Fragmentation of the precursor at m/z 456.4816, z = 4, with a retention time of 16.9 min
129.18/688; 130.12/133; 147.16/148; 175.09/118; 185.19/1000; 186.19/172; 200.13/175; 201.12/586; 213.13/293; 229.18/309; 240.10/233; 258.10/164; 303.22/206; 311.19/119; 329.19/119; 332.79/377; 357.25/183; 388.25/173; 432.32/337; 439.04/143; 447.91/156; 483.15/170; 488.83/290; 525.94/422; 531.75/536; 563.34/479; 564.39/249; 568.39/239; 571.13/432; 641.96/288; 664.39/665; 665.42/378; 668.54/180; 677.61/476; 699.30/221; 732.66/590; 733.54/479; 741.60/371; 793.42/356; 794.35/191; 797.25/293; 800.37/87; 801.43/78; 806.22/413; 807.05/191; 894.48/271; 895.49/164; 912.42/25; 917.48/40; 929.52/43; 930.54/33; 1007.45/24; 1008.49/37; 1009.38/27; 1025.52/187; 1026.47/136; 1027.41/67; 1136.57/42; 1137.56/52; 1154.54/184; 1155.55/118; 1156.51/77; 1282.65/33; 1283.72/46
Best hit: IVEQAKEMTETMERK
Confidence: 99%
Share of listed intensity explained: 54%
Backbone bonds with an ion: 13 of 14
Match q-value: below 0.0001
Taxon: Mus musculus
Fragment ions: 185.19 a2, 129.18 y1-H2O, 664.39 y5, 563.34 y4, 677.61 y11^2+, 806.22 y13^2+, 665.42 y5 isotope, 332.79 y5^2+, 741.60 y12^2+, 793.42 y6, 432.32 y3, 213.13 b2, 641.96 y10^2+, 894.48 y7, 303.22 y2, 794.35 y6 isotope, 1025.52 y8, 1154.54 y9, 668.54 y11-H2O^2+, 895.49 y7 isotope, 447.91 y7^2+, 147.16 y1, 1026.47 y8 isotope, 1155.55 y9 isotope, 1137.56 y9-NH3, 929.52 b8, 1136.57 y9-H2O, 1008.49 y8-NH3, 1282.65 y10, 1009.38 y8-NH3 isotope, 912.42 b8-NH3, 1007.45 y8-H2O

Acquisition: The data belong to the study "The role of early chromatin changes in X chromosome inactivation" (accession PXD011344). Sample from Mus musculus. Recorded for this sample: strain: TX1072 female embryonic stem cell line or derived clone; material: embryonic stem cell nuclear extract; extract: anti-FLAG immunoprecipitation, on-bead digest. enzyme=trypsin. The instrument was Orbitrap Fusion, and the fragmentation method was HCD. MS2 resolution: low (0.5 m/z tolerance).